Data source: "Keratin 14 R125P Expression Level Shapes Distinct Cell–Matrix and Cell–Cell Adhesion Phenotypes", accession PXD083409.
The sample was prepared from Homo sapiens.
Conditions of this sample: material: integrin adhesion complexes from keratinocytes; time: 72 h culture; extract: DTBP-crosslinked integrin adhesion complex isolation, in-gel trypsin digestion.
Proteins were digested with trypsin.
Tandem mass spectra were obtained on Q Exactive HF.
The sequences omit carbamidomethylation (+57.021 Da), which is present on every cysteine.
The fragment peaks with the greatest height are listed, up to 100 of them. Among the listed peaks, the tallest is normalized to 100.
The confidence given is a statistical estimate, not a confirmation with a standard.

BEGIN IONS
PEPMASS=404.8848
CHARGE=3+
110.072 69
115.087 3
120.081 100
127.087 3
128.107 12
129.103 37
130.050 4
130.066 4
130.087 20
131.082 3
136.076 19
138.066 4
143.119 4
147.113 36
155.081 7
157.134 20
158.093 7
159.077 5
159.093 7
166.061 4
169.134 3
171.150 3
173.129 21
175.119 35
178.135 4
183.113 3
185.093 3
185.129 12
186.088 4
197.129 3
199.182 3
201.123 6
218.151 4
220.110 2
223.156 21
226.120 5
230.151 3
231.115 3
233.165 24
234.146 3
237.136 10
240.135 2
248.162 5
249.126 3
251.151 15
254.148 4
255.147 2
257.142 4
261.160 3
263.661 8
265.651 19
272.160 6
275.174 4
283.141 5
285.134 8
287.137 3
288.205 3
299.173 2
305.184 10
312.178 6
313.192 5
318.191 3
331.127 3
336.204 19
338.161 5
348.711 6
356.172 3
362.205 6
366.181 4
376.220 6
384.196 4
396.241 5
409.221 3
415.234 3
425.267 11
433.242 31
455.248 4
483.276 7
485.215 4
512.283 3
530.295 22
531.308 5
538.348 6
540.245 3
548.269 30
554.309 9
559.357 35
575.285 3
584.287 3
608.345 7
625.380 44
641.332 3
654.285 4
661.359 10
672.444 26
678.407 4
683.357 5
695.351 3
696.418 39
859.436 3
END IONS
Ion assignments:
- imm(H), 110.072
- imm(F), 120.081
- y1-H2O, 129.103
- y1-NH3, 130.087
- y1, 147.113
- a2, 171.150
- internal GAG, 186.088
- internal PGA, 226.120
- y2-H2O, 230.151
- y2, 248.162
- y6++, 265.651
- internal PGAG, 283.141
- internal GAGT, 287.137
- y3, 305.184
- b3-H2O, 318.191
- b3, 336.204
- internal HFA, 356.172
- y4, 376.220
- y5-H2O, 415.234
- y5, 433.242
- b4, 483.276
- internal HFAE, 485.215
- y6-H2O, 512.283
- y6, 530.295
- b5, 554.309
- y7-H2O, 641.332
- b6, 683.357
- y9-H2O, 859.436
Possible peptides:
#1 VVHFAEPGAGTK | 99%
Mods: none
Monoisotopic mass: 1211.6299 Da
From protein: Unconventional myosin-XVIIIa (MYO18A, Q92614)
Residues: 253-264
Taxon: Homo sapiens
Observed mass: 1211.633 Da
Residues the ladder does not order: V1-H3